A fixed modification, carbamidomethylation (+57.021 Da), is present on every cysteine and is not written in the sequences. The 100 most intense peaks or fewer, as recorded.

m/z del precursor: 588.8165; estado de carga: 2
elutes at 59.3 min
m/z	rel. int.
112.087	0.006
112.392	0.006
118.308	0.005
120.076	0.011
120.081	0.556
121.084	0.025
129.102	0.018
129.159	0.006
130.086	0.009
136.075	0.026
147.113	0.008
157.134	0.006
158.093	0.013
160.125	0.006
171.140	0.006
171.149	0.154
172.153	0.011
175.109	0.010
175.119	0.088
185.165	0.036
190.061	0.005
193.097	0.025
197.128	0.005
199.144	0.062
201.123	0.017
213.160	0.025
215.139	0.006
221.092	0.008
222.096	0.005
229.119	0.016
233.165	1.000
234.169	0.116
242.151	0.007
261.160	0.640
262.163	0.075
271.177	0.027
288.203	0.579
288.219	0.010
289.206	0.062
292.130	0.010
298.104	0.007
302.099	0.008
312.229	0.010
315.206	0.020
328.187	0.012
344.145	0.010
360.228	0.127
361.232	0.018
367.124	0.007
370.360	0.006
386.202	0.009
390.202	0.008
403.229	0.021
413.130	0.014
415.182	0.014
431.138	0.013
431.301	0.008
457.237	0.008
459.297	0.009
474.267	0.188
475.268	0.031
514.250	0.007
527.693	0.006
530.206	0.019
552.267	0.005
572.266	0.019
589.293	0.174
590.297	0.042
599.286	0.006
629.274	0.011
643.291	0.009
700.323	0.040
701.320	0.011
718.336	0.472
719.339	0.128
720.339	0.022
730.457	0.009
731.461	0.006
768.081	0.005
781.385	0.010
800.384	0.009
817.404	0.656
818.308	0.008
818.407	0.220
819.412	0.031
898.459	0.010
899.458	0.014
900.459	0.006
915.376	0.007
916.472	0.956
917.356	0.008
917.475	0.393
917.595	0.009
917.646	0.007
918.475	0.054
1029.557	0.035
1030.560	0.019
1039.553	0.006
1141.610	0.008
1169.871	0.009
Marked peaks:
mz,ion
233.165,a2
916.472,y8
817.404,y7
261.160,b2
288.203,y2
120.081,imm F
718.336,y6
917.475,y8 13C
818.407,y7 13C
474.267,y4
171.149,int. VV-CO
719.339,y6 13C
360.228,b3
234.169,a2 13C
175.119,y1
262.163,b2 13C
199.144,int. VV
289.206,y2 13C
918.475,y8 13C2
700.323,y6-H2O
185.165,int. IV-CO
1029.557,y9
819.412,y7 13C2
475.268,y4 13C
271.177,y2-NH3
213.160,int. IV
121.084,imm F 13C
720.339,y6 13C2
403.229,y3
572.266,y5-NH3
1030.560,y9 13C
361.232,b3 13C
201.123,int. VE-CO
229.119,int. VE
415.182,int. VEDA
431.138,int. EDAD
158.093,y1-NH3
328.187,int. VVE
701.320,y6-H2O 13C
172.153,int. VV-CO 13C
898.459,y8-H2O
312.229,int. IVV
344.145,int. VED
386.202,y3-NH3
459.297,b4
800.384,y7-NH3
302.099,int. DAD
431.301,a4
457.237,y4-NH3
112.087,imm R-NH3
Potential peptides:
  FIVVEDADLR	0.99
Mods: none
Formula: C53H85N13O17
Theoretical neutral mass: 1175.6186 Da
Error: -0.2 ppm
Intensity explained: 92%
Bond coverage: 8 of 9
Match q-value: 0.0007
Precursor neutral mass: 1175.618 Da
Residues the ladder does not order: E5-D6

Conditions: Protease for the digest: trypsin. Spectra were acquired by HCD fragmentation; the instrument was Orbitrap Exploris 480.